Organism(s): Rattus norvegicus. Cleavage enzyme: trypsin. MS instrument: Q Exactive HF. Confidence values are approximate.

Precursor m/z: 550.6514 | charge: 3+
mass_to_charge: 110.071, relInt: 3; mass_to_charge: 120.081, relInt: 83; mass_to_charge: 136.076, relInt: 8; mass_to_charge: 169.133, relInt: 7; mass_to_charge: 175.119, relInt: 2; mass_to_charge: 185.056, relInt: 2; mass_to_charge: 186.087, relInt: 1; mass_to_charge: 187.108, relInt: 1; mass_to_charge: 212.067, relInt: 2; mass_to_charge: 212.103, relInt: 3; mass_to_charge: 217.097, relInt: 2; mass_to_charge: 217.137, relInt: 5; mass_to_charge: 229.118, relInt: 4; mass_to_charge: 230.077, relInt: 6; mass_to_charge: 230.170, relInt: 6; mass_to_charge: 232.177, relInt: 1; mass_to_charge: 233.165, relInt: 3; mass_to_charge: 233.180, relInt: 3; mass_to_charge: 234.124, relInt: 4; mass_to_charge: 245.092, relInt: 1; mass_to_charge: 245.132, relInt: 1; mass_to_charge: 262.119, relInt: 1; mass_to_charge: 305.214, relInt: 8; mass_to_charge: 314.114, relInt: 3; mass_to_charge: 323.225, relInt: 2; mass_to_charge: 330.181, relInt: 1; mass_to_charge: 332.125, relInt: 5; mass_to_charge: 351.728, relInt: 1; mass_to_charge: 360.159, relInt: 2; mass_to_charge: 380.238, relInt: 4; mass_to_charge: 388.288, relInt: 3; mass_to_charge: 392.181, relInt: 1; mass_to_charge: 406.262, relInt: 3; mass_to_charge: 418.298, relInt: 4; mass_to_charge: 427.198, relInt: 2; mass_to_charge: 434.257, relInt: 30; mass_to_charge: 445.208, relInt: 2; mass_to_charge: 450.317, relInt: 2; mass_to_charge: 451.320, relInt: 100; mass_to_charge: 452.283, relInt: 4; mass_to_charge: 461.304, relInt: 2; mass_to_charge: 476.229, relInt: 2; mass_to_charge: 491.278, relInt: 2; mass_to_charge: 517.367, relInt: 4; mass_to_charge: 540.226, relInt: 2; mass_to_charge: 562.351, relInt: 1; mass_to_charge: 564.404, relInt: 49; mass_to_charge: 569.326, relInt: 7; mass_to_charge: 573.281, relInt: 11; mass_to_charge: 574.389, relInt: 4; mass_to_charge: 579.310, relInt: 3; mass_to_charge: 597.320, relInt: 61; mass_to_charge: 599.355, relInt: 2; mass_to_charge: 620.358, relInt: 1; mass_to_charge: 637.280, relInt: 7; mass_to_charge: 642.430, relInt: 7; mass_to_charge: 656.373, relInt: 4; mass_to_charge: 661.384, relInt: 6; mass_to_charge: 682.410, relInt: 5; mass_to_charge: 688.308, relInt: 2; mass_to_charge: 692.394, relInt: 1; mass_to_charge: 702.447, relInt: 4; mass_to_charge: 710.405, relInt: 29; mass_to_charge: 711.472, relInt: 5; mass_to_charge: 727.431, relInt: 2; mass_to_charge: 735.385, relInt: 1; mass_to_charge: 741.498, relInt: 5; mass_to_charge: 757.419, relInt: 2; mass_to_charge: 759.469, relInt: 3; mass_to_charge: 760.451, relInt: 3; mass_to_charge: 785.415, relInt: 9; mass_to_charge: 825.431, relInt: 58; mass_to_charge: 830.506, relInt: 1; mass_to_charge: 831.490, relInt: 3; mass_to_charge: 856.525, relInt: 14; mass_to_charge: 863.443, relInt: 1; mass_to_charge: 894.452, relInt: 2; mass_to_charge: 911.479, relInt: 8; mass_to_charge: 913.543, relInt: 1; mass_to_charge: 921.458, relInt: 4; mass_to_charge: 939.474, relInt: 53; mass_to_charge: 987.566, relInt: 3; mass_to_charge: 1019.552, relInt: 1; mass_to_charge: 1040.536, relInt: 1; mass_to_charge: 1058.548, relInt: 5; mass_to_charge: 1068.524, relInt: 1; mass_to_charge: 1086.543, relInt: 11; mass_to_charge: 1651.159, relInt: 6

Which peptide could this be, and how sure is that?
(tmtpro)-EYLDNFIK(tmtpro)
ID confidence: 99%
Alternatives: none found

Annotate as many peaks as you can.
120.081 -> imm(F) | 136.076 -> imm(Y) | 229.118 -> int. LD | 230.077 -> int. DN | 234.124 -> int. NF-CO | 262.119 -> int. NF | 305.214 -> whole tag | 392.181 -> int. YLD | 406.262 -> a(1) | 434.257 -> b(1) | 451.320 -> y(1) | 564.404 -> y(2) | 569.326 -> a(2) | 579.310 -> b(2)-H2O | 597.320 -> b(2) | 682.410 -> a(3) | 692.394 -> b(3)-H2O | 710.405 -> b(3) | 711.472 -> y(3) | 825.431 -> b(4) | 911.479 -> a(5) | 921.458 -> b(5)-H2O | 939.474 -> b(5) | 1058.548 -> a(6) | 1068.524 -> b(6)-H2O | 1086.543 -> b(6)

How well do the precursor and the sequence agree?
The deviation from the calculated m/z of 550.6513 is +0.1 ppm.

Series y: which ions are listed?
y1, y2 and y3.